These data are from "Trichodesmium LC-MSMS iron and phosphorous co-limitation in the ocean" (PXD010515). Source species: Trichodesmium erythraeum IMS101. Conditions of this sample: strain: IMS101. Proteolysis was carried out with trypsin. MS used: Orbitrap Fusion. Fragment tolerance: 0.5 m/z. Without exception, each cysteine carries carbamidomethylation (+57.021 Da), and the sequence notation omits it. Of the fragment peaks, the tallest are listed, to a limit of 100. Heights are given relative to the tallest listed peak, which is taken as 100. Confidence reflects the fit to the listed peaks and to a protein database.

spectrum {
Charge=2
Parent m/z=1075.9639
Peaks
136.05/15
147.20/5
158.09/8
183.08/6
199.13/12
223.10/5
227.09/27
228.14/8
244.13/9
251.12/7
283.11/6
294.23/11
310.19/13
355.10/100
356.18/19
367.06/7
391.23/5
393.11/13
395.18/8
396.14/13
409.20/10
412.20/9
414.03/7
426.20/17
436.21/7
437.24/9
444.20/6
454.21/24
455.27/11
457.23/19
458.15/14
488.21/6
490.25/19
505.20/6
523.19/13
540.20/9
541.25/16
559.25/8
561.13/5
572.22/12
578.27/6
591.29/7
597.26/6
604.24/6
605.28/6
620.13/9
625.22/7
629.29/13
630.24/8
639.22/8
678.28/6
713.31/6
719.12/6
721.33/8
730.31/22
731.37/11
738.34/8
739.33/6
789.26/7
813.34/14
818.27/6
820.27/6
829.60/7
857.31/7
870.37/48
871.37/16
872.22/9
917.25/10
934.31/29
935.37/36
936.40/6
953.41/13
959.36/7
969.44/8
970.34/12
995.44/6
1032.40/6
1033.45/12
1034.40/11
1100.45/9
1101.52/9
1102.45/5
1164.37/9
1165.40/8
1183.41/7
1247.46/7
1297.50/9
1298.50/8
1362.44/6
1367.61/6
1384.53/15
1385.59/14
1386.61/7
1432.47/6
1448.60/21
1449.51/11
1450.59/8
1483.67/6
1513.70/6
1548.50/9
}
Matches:
- NAPEQVSNM[+15.9949]MVGM[+15.9949]TGDFYK [95%]
Modified residues: oxidation on M9 and oxidation on M13
Elemental formula: C90H139N23O32S3
Monoisotopic mass: 2149.9119 Da
Share of listed intensity explained: 31%
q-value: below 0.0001
Precursor neutral mass: 2149.913 Da
Residues the ladder does not order: N1-P3, S7-M9, G12-M13
Identified fragments: imm. Y = 136.05, y1 = 147.20, a2 = 158.09, b3 = 283.11, y2 = 310.19, b4-NH3 = 395.18, b4 = 412.20, y3 = 457.23, b5-NH3 = 523.19, b5 = 540.20, y4 = 572.22, y5 = 629.29, b6 = 639.22, y6 = 730.31, y6 isotope = 731.37, y15++ = 870.37, y8 = 934.31, y16++ = 935.37, a9 = 959.36, b9-H2O = 969.44, b9-NH3 = 970.34, y9 = 1033.45, b10-H2O = 1100.45, y10 = 1164.37, y10 isotope = 1165.40